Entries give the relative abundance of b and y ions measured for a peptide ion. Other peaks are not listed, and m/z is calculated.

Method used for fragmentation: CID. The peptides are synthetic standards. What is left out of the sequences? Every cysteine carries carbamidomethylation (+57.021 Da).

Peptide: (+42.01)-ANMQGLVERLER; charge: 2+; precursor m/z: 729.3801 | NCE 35
228.098 180 b_2
304.162 70 y_2
359.138 210 b_3
401.233 30 y_6++
417.246 250 y_3
457.775 60 y_7++
486.285 140 y_8++
487.197 150 b_4
521.261 40 b_9++
544.218 999 b_5
550.315 90 y_9++
573.347 589 y_4
577.803 40 b_10++
615.835 250 y_10++
642.324 170 b_11++
657.302 310 b_6
672.856 400 y_11++
702.389 180 y_5
756.371 140 b_7
801.458 140 y_6
885.413 80 b_8
914.542 80 y_7
971.563 150 y_8
1041.515 140 b_9
1099.622 60 y_9
1154.599 130 b_10
1283.641 829 b_11

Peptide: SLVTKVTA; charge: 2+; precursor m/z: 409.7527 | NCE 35
191.103 30 y_2
201.123 440 b_2
300.192 150 b_3
309.695 80 y_6++
365.229 50 b_7++
366.237 10 y_7++
401.239 140 b_4
418.266 40 y_4
519.314 370 y_5
529.334 20 b_5
618.382 999 y_6
628.403 50 b_6
729.451 50 b_7

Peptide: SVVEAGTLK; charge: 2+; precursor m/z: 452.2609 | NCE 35
187.108 310 b_2
286.176 70 b_3
359.211 240 y_7++
361.245 10 y_3
415.219 30 b_4
418.266 50 y_4
486.256 30 b_5
489.303 80 y_5
618.346 210 y_6
717.414 999 y_7

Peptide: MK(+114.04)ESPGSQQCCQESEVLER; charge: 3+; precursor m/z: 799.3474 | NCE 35
304.162 180 y_2
344.160 10 b_5++
366.698 20 y_6++
372.671 20 b_6++
374.186 130 b_2
416.187 30 b_7++
417.246 589 y_3
480.216 80 b_8++
495.249 20 y_8++
503.228 280 b_3
516.314 410 y_4
544.245 140 b_9++
575.264 160 y_9++
590.260 529 b_4
624.261 290 b_10++
645.357 190 y_5
655.279 370 y_10++
687.313 50 b_5
704.276 140 b_11++
719.308 250 y_11++
732.389 619 y_6
744.334 90 b_6
768.305 340 b_12++
783.338 140 y_12++
826.854 70 y_13++
831.367 180 b_7
832.827 350 b_13++
855.365 60 y_14++
861.431 470 y_7
876.343 140 b_14++
903.891 999 y_15++
940.864 260 b_15++
947.407 280 y_16++
959.425 340 b_8
989.490 270 y_8
990.398 380 b_16++
1011.928 230 y_17++
1046.940 270 b_17++
1087.484 220 b_9
1111.462 200 b_18++
1132.997 50 y_18++
1149.521 280 y_9
1247.514 80 b_10
1309.551 220 y_10
1407.545 20 b_11
1437.610 40 y_11

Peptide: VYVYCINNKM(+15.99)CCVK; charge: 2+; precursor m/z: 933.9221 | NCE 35
263.139 31 b_2
362.207 82 b_3
406.212 133 y_3
478.212 20 y_7++
525.271 82 b_4
535.233 31 y_8++
566.242 347 y_4
591.775 92 y_9++
671.790 336 y_10++
685.301 163 b_5
713.278 540 y_5
753.322 622 y_11++
798.385 275 b_6
802.856 449 y_12++
811.335 71 b_12++
841.373 306 y_6
860.869 184 b_13++
884.388 92 y_13++
912.428 214 b_7
955.416 194 y_7
1026.471 82 b_8
1069.459 999 y_8
1154.566 122 b_9
1182.543 540 y_9
1301.602 184 b_10
1342.573 510 y_10
1461.632 82 b_11
1505.637 336 y_11
1604.705 51 y_12
1621.663 122 b_12
1720.731 20 b_13

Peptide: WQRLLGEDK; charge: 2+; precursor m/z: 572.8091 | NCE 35
262.140 407 y_2
315.145 25 b_2
415.740 12 y_7++
442.243 37 b_7++
448.204 259 y_4
471.246 123 b_3
479.769 74 y_8++
499.756 37 b_8++
561.288 111 y_5
584.330 62 b_4
674.372 62 y_6
697.414 333 b_5
754.436 74 b_6
830.473 148 y_7
883.478 999 b_7
958.532 25 y_8
998.505 530 b_8

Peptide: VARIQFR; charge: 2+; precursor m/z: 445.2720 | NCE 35
171.113 150 b_2
175.119 819 y_1
282.169 40 y_4++
284.682 30 b_5++
322.187 280 y_2
327.214 450 b_3
358.216 90 b_6++
360.219 210 y_5++
395.738 240 y_6++
440.298 110 b_4
450.246 240 y_3
563.330 999 y_4
568.357 679 b_5
715.425 649 b_6

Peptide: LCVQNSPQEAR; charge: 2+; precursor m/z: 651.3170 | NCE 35
246.156 146 y_2
274.122 375 b_2
373.190 229 b_3
375.199 104 y_3
501.249 146 b_4
503.257 62 y_4
514.760 187 y_9++
594.775 166 y_10++
600.310 999 y_5
615.292 291 b_5
687.342 645 y_6
702.324 229 b_6
801.385 728 y_7
927.435 62 b_8
929.444 728 y_8
1028.512 749 y_9
1056.478 125 b_9
1127.515 104 b_10

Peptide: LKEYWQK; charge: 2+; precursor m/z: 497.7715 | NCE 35
147.113 10 y_1
242.186 160 b_2
275.171 20 y_2
371.229 100 b_3
424.719 20 b_6++
441.229 280 y_6++
461.251 90 y_3
534.292 20 b_4
624.314 220 y_4
720.372 40 b_5
753.357 999 y_5
848.430 80 b_6
881.452 30 y_6

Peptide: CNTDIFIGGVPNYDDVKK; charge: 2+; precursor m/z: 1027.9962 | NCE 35
374.276 20 y_3
376.129 20 b_3
489.303 40 y_4
491.155 60 b_4
604.330 70 y_5
751.308 60 b_6
767.393 30 y_6
782.922 70 y_14++
840.436 20 y_15++
864.392 200 b_7
881.436 30 y_7
890.959 40 y_16++
921.413 30 b_8
947.981 20 y_17++
978.489 999 y_8
1077.557 210 y_9
1134.579 160 y_10
1174.556 30 b_11
1191.600 719 y_11
1304.684 250 y_12
1451.753 330 y_13
1564.837 80 y_14
1566.689 20 b_14
1679.864 20 y_15
1681.716 10 b_15
1780.912 20 y_16

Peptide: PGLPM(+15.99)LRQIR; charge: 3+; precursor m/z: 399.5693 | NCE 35
155.081 150 b_2
175.119 20 y_1
268.166 210 b_3
286.685 10 y_4++
343.227 20 y_5++
391.223 40 b_7++
416.262 10 y_3
416.745 10 y_6++
465.271 509 y_7++
511.794 10 b_9++
512.254 20 b_5
521.813 170 y_8++
550.324 999 y_9++
685.447 10 y_5

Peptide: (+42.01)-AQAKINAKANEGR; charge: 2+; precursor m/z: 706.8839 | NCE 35
232.140 100 y_2
242.114 280 b_2
313.151 200 b_3
361.183 30 y_3
430.223 10 y_8++
441.246 70 b_4
475.226 120 y_4
486.765 40 y_9++
526.796 20 b_10++
546.263 360 y_5
550.812 230 y_10++
554.330 290 b_5
586.331 250 y_11++
650.360 80 y_12++
668.373 80 b_6
674.358 360 y_6
739.410 50 b_7
745.395 260 y_7
859.438 999 y_8
867.505 90 b_8
938.542 50 b_9
972.522 969 y_9
1052.585 30 b_10
1100.617 190 y_10
1171.654 90 y_11
1181.627 110 b_11
1238.649 20 b_12

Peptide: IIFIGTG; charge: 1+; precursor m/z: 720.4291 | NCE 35
227.175 92 b_2
234.108 10 y_3
347.193 184 y_4
374.244 764 b_3
487.328 724 b_4
494.261 601 y_5
544.349 673 b_5
607.345 31 y_6
645.397 999 b_6

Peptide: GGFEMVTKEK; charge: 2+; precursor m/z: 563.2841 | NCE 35
262.119 150 b_3
276.155 100 y_2
368.207 30 y_6++
391.161 130 b_4
404.250 160 y_3
425.710 20 b_8++
432.728 80 y_7++
490.231 40 b_9++
505.298 589 y_4
506.263 999 y_8++
522.202 190 b_5
534.773 280 y_9++
604.366 500 y_5
621.270 100 b_6
722.318 100 b_7
735.407 689 y_6
850.413 50 b_8
864.450 350 y_7
979.455 320 b_9
1011.518 30 y_8